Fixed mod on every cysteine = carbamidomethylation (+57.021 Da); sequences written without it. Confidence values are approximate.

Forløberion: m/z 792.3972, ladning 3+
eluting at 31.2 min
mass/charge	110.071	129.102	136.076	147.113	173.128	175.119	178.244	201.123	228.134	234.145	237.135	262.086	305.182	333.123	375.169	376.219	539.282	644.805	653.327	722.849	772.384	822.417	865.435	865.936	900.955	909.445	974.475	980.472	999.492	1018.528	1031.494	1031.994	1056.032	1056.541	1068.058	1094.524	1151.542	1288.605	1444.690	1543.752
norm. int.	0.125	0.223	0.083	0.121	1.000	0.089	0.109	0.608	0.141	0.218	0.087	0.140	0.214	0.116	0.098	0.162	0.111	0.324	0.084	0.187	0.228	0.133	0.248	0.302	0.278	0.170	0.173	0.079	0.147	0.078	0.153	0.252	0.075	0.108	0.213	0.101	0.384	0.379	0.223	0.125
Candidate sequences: {"SIINM[+15.9949]ASVVGVHGNAGQANYAASK": "high, 99%"}
Formula: C100H163N31O34S
Share of listed intensity explained: 90%
Cleavages seen: 18 of 23
Source protein: 3-oxoacyl-[acyl-carrier-protein] reductase (fabG, A0A2M8M3H7)
Protein positions: 137-160
Termini: one end was not made by the enzyme
Peak assignments: 110.07 imm(H); 129.10 y1-H2O; 136.08 imm(Y); 147.11 y1; 173.13 a2; 201.12 b2; 228.13 internal-IN; 234.15 y2; 237.14 internal-VH; 262.09 internal-NM[+15.9949]; 305.18 y3; 333.12 internal-NM[+15.9949]A; 375.17 internal-INM[+15.9949]; 376.22 y4; 539.28 y5; 644.81 y13++; 653.33 y6; 722.85 y15++; 772.38 y16++; 865.44 y18++; 865.94 y18++ isotope; 900.96 y19++; 909.45 y9; 974.48 y20++; 980.47 y10; 999.49 y21-CH4SO++; 1031.49 y21++; 1031.99 y21++ isotope; 1094.52 y11; 1151.54 y12; 1288.61 y13; 1444.69 y15; 1543.75 y16

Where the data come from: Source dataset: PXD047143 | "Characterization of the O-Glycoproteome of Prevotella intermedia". Sample source (organism): Prevotella intermedia ATCC 25611 = DSM 20706. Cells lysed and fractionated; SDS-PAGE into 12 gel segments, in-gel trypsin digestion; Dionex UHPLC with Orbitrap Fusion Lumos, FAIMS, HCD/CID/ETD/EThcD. Recorded for this sample: strain: ATCC 25611. Digestion of the proteins employed trypsin. Instrument: Orbitrap Fusion Lumos; fragmentation: HCD.